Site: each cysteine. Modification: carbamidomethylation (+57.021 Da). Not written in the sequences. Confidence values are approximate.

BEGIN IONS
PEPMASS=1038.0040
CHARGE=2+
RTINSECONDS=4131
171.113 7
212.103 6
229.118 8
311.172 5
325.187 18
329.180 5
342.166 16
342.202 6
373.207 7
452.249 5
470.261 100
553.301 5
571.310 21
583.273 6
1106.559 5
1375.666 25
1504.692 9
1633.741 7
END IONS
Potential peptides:
1. LGATVEEGPDYCVITPPEK: 0.90
Modified residues: only the fixed ones | Molecular formula: C91H143N21O32S | Precursor error: +0.3 ppm | Matched intensity: 85% | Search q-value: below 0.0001 | Protein: 3-phosphoshikimate 1-carboxyvinyltransferase (KK1_021158, A0A151UC41) | Protein positions: 454-472 | Protein's organism: Cajanus cajan | Neutral mass: 2073.993 Da | Order taken from the database: L1-G2, A3-V5, G8-D10, Y11-I14, P17-K19
Interpreted peaks:
y4 470.261
y12 1375.666
b6 571.310
b4-H2O 325.187
b14 1504.692
VE internal 229.118
y3 373.207
b2 171.113
y14 1633.741
y9 1106.559
y4-H2O 452.249
b6-H2O 553.301
GATV internal 329.180

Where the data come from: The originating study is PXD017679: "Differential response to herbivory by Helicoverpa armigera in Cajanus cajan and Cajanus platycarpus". The analysed material came from Cajanus cajan. Recorded for this sample: material: leaf. For digestion, trypsin was used. Measurements were performed with Q Exactive HF as the instrument.